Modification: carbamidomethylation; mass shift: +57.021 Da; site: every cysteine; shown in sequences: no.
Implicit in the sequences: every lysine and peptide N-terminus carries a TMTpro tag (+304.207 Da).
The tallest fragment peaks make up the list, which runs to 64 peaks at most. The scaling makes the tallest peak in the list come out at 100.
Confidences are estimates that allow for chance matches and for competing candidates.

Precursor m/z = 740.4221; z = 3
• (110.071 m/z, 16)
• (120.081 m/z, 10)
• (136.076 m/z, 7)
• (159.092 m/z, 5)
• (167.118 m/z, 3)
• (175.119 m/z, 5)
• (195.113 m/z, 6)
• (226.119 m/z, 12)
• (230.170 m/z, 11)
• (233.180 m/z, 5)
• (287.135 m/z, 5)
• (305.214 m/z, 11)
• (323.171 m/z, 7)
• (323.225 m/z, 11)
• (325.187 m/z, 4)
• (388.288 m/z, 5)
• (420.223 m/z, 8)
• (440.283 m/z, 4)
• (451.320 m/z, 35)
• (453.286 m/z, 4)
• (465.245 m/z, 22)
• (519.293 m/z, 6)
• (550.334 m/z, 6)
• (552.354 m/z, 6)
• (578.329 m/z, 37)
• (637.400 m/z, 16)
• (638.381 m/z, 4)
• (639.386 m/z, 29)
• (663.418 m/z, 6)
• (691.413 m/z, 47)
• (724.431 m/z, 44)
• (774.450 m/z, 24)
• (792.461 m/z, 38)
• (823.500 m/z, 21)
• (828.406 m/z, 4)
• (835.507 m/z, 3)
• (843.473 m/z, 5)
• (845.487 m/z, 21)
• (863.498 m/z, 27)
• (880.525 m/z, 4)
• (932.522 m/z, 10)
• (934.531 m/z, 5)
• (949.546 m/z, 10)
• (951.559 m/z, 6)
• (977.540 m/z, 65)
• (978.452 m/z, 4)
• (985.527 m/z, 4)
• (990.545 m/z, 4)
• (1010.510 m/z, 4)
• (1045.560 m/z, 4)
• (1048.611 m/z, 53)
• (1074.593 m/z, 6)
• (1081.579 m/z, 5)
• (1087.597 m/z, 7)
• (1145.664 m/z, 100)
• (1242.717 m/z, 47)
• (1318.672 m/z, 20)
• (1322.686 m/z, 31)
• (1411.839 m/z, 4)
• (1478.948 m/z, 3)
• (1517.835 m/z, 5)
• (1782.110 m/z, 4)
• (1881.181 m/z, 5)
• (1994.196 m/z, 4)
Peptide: CIITANPPPQVSWK
How sure: confident, 99%
Mods: only the fixed ones
Formula: C89[13C]14H165N21[15N]4O26S
Calculated mass: 2218.2429 Da
Precursor mass error: +0.7 ppm
From protein: Striated muscle-specific serine/threonine-protein kinase (Speg, Q63638)
Taxon: Rattus norvegicus
Fragment matches:
159.092 W immonium
167.118 int. PP-28
195.113 int. PP
226.119 int. PQ
287.135 int. TAN
305.214 intact tag
323.171 int. PPQ
325.187 int. PQV
420.223 int. PPPQ
451.320 y1
465.245 b1
519.293 int. PPPQV
550.334 a2
578.329 b2
637.400 y2
663.418 a3
691.413 b3
724.431 y3
774.450 b4-18
792.461 b4
823.500 y4
835.507 a5
845.487 b5-18
863.498 b5
934.531 y5-17
949.546 a6
951.559 y5
977.540 b6
1048.611 y6
1074.593 b7
1145.664 y7
1242.717 y8

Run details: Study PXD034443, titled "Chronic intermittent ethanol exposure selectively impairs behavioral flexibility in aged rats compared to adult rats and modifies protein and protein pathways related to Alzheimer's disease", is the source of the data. Species of origin: Rattus norvegicus. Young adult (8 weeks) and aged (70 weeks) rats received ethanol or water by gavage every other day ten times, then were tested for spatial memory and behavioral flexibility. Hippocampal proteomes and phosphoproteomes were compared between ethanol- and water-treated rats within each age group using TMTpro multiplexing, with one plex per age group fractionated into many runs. Sample conditions: material: hippocampus; time: young adult (8 weeks old at start); tmt mix: ethanol gavage and water gavage rats; fraction: 15. Protease for the digest: trypsin. The data come from Q Exactive HF.